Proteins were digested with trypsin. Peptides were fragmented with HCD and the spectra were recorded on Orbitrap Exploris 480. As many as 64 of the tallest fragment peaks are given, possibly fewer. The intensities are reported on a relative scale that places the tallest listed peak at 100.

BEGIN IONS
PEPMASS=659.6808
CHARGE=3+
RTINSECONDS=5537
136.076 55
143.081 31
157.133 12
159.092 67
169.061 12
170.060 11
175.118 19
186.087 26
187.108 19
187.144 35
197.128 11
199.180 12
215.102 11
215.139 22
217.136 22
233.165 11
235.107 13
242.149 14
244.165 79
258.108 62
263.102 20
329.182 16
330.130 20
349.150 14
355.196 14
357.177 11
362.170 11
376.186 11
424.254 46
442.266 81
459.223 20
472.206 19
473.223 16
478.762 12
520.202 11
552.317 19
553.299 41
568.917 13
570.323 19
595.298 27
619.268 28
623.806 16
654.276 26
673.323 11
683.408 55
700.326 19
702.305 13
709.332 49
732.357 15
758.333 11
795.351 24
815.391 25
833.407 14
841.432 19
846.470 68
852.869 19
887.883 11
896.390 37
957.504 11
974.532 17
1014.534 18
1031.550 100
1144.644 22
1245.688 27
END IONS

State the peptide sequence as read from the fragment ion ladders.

The precursor at m/z 659.6808, charge 3+, has a neutral mass of 1976.021 Da.

y series, C-terminal end first, starting from the mass of water plus a proton (19.018):
y2 244.165: +225.147 = possibly K + P (order not shown)
y4 442.266: +198.101 = possibly P + T (order not shown)
y5 570.323: +128.057 = Q
y6 683.408: +113.085 = L/I
y7 846.470: +163.062 = Y
y8 974.532: +128.062 = Q
y9 1031.550: +57.018 = G
y10 1144.644: +113.094 = L/I
y11 1245.688: +101.044 = T
MH+ minus the last y ion: 731.34 = an open gap

Reading the b ions from the N-terminus, with a proton (1.007) as the start:
b2 143.081: +142.074 = maybe A + A
b3 258.108: +115.027 = D
b4 357.177: +99.069 = V
b5 472.206: +115.029 = D
b6 619.268: +147.062 = F
b7 732.357: +113.089 = L/I
b8 833.407: +101.050 = T

These singly charged ions give only part of the sequence: [142.074]DVDFLTLGQYLQ[198.101][225.147]. L = Leu or Ile.

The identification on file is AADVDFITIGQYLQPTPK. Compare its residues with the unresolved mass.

142.074: AA, 142.074 by calculation
198.101: PT, 198.100 by calculation
225.147: PK, 225.148 by calculation
Its calculated mass is 1976.025 Da, and the precursor gives 1976.021.

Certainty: confident, 99%
Peak labels: 1031.55 = y9; 442.27 = y4; 244.17 = y2; 846.47 = y7; 258.11 = b3; 683.41 = y6; 136.08 = imm. Y; 424.25 = y4-H2O; 553.30 = y5-NH3; 187.14 = int(IT-CO); 143.08 = b2; 619.27 = b6; 1245.69 = y11; 186.09 = int(GQ); 815.39 = b8-H2O; 1144.64 = y10; 215.14 = int(IT); 263.10 = int(DF); 330.13 = int(DVD); 552.32 = y5-H2O; 570.32 = y5; 472.21 = b5; 187.11 = int(DV-CO); 1014.53 = y9-NH3; 974.53 = y8; 329.18 = a4; 732.36 = b7; 242.15 = int(LQ); 349.15 = int(GQY); 833.41 = b8; 235.11 = int(DF-CO); 478.76 = y8-H2O++; 362.17 = int(VDF); 215.10 = int(DV); 357.18 = b4; 376.19 = int(DFI); 957.50 = y8-NH3; 197.13 = int(IT-H2O)